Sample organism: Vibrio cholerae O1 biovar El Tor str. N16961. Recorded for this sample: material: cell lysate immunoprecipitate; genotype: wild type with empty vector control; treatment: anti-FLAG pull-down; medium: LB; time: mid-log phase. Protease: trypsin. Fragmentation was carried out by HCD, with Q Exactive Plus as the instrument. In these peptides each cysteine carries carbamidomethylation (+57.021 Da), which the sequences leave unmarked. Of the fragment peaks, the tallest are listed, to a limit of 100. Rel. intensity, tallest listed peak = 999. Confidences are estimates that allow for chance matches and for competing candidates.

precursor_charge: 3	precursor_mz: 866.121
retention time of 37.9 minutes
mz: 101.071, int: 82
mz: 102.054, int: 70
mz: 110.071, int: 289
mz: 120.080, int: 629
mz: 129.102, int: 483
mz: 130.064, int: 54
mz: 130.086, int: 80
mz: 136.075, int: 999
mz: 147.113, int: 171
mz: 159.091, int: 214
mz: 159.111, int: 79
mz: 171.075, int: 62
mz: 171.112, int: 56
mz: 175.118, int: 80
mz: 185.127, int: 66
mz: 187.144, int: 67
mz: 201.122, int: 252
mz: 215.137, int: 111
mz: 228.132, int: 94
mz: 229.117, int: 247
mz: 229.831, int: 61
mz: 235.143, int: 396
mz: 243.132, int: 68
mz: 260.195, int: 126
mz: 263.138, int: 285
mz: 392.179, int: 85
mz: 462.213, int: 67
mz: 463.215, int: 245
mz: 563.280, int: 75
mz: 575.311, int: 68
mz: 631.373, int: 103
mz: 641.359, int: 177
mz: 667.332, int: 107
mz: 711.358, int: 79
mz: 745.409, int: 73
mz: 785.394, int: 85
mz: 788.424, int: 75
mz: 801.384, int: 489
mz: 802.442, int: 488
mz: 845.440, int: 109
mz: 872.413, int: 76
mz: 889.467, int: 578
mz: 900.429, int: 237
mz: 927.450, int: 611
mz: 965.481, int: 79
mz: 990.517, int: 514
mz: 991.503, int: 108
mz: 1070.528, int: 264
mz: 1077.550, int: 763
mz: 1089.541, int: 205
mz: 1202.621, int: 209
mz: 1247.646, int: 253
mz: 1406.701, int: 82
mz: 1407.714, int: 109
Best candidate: YVEAVGAKGDVLFGLSTSGNSGNILK
Confidence: fairly high, 90%
Competing matches: none in contention
Source protein: Phosphoheptose isomerase (gmhA, Q9KPY2)
Position in protein: 104-129
Taxon: Vibrio cholerae
Observed mass: 2595.341 Da
Stretches of unproven order: Y1-V2, V5-V11, S21-N23
Ion assignments:
- imm(E), 102.054
- imm(F), 120.080
- y1-H2O, 129.102
- y1-NH3, 130.086
- imm(Y), 136.075
- y1, 147.113
- internal AV, 171.112
- y3^2+, 187.144
- internal LS, 201.122
- internal NI, 228.132
- internal VE, 229.117
- a2, 235.143
- y2, 260.195
- b2, 263.138
- b3, 392.179
- b4, 463.215
- y6, 631.373
- y7, 745.409
- y8, 802.442
- b17-H2O^2+, 845.440
- y9, 889.467
- y10, 990.517
- y11, 1077.550
- b11, 1089.541
- b12, 1202.621
- y13, 1247.646
- b14, 1406.701
- b14 iso1, 1407.714